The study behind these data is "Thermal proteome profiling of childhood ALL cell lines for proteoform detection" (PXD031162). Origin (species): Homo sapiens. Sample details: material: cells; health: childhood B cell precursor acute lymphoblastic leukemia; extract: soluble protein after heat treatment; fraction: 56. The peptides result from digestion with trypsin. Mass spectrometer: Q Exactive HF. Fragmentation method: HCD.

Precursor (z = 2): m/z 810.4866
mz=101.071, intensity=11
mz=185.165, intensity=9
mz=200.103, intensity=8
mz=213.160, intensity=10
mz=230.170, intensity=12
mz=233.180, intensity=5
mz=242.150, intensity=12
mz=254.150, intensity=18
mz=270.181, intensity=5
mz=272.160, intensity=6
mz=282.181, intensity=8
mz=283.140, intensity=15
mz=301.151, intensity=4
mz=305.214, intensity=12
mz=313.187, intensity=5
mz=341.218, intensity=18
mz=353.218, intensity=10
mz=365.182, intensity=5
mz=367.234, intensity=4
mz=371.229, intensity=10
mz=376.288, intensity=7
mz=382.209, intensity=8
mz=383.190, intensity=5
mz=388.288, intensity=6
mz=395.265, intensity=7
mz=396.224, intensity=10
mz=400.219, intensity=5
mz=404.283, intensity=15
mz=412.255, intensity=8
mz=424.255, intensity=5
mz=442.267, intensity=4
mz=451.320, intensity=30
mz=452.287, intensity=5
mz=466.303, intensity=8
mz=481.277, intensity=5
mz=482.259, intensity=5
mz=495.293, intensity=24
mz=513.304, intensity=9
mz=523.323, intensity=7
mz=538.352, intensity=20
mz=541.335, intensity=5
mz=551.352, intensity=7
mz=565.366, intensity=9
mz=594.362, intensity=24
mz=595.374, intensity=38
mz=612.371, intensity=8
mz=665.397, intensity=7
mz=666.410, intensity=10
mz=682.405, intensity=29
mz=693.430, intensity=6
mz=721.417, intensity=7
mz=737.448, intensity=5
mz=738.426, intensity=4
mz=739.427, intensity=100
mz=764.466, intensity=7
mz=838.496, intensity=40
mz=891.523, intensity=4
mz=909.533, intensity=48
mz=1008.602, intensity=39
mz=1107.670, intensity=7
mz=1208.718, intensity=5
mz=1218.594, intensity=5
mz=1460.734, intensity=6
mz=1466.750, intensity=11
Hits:
- VLQATVVAVGSGSK[TMTpro] (99%)
Calculated mass: 1618.9579 Da
Precursor mass error: +0.5 ppm
Explained intensity: 74%
Species: Homo sapiens
Order not shown by the fragments: V1-L2
Ions assigned: y(1) 451.320, y(2) 538.352, y(3) 595.374, y(4) 682.405, y(5) 739.427, y(6) 838.496, y(7) 909.533, y(8) 1008.602, y(9) 1107.670, y(10) 1208.718, b(2) 213.160, b(3) 341.218, b(4) 412.255, b(5) 513.304, b(6) 612.371, y(5)-H2O 721.417, y(7)-H2O 891.523, b(5)-H2O 495.293, b(6)-H2O 594.362, b(7)-H2O 693.430, b(8)-H2O 764.466, a(2) 185.165, QA internal 200.103, LQ internal 242.150, ATV-H2O internal 254.150, VVA internal 270.181, ATV internal 272.160, QAT-H2O internal 283.140, QAT internal 301.151, LQA internal 313.187, ATVV internal 371.229, QATV internal 400.219, Q immonium 101.071, whole tag 305.214